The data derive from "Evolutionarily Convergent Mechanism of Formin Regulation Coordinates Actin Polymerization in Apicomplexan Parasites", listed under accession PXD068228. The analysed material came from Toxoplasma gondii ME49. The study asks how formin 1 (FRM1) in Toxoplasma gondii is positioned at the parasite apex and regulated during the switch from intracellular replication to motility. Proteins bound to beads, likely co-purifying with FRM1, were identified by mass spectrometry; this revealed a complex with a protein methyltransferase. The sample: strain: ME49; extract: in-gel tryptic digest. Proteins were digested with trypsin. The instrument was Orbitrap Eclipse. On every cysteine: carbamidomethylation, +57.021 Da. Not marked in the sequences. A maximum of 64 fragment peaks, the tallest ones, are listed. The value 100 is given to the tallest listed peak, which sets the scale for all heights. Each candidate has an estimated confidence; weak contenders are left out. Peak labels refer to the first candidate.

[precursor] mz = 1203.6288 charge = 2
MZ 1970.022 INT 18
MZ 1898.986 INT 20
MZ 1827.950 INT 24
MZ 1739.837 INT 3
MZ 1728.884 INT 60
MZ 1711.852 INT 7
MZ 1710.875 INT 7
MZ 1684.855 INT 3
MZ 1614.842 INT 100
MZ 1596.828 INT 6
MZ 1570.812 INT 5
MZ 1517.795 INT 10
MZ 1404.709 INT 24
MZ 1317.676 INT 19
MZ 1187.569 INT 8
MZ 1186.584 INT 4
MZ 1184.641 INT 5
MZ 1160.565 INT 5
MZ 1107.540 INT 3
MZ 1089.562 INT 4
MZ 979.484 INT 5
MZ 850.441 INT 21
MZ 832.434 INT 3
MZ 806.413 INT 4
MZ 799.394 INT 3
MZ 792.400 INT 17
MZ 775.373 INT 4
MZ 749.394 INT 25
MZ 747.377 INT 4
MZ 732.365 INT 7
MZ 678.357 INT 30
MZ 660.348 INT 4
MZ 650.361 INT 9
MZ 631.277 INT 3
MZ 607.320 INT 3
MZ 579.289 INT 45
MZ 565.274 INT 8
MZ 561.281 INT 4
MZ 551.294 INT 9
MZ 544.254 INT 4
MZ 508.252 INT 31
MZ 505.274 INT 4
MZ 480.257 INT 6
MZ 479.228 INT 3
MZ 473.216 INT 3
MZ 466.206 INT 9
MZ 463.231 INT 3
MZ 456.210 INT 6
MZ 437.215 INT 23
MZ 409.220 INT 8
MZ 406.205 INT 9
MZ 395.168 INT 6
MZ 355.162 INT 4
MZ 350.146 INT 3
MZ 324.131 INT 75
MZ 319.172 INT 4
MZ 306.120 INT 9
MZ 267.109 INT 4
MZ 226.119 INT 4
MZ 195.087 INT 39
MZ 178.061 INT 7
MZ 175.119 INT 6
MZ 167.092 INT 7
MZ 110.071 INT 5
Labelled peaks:
110.07  imm H
167.09  a2
175.12  y1
195.09  b2
226.12  internal PQ
267.11  internal HE
306.12  b3-H2O
319.17  y3
324.13  b3
355.16  internal PQE
406.21  y4
409.22  a4
437.22  b4
456.21  internal PQET
480.26  a5
505.27  y5
508.25  b5
551.29  a6
561.28  b6-H2O
579.29  b6
650.36  b13(2+)
660.35  b7-H2O
678.36  b7
732.37  y7-NH3
749.39  y7
775.37  b8-NH3
792.40  b8
832.43  y8-H2O
850.44  y8
979.48  y9
1089.56  b11
1107.54  y10
1184.64  b12-H2O
1186.58  y11-H2O
1187.57  y11-NH3
1317.68  y12
1404.71  y13
1517.80  y14
1596.83  y15-H2O
1614.84  y15
1710.88  y16-H2O
1711.85  y16-NH3
1728.88  y16
1827.95  y17
1898.99  y18
1970.02  y19
Candidate peptides:
1) GHEIAAVNPLSLPQETPFVSGSR (confident)
Modifications: none | Molecular formula: C106H168N30O34 | Mass error: +3.8 ppm | Explained intensity: 91% | Bonds covered: 18 of 22 | From protein: 2-oxoglutarate dehydrogenase, mitochondrial (TGME49_244200, S8F732) | Protein positions: 206-228 | Organism: Toxoplasma gondii | Precursor neutral mass: 2405.243 Da